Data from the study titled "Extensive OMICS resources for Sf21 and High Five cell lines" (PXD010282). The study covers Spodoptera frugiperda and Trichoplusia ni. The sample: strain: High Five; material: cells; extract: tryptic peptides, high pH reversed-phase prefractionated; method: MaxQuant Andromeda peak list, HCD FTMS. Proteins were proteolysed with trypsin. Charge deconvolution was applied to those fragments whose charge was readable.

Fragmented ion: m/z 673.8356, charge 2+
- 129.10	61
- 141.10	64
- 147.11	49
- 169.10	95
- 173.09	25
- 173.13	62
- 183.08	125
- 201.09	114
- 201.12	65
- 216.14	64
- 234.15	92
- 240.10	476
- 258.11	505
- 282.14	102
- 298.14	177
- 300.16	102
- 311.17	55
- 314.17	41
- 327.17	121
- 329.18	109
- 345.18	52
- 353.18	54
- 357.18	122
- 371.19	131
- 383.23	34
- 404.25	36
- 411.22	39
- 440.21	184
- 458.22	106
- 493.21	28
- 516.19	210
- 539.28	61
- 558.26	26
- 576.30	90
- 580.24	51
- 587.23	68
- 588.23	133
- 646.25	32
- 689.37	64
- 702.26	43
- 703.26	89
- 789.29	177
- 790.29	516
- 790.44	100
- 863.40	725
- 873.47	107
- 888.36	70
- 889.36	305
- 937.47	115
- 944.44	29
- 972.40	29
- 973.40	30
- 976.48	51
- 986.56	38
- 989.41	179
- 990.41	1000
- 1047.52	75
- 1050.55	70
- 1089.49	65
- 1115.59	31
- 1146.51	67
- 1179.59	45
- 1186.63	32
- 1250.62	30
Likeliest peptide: EAVAIPSVSC(cam)DAK
Reliability: near certain, 99%
Mods: carbamidomethylation on C10; Molecular formula: C56H95N15O21S; Calculated monoisotopic mass: 1345.6548 Da; Precursor error: +1.4 ppm; Matched intensity: 22%; Source protein: Cytosolic non-specific dipeptidase (LOC113492664, A0A7E5VCN0); Organism: Trichoplusia ni; Order taken from the database: E1-A2, P6-V8, C10-A12
Interpreted peaks: y(1) +K 147.11 | y(4) +C(cam)DA 493.21 | y(5) +S 580.24 | y(8) +PSV 863.40 | y(9) +I 976.48 | y(10) +A 1047.52 | b(2) +EA 201.09 | b(3) +V 300.16 | b(4) +A 371.19 | y(1)-H2O 129.10 | y(2)-NH3 201.12 | b(2)-H2O 183.08 | b(3)-H2O 282.14 | b(4)-H2O 353.18 | a(2) 173.09 | internal-PSVSC(cam)D 646.25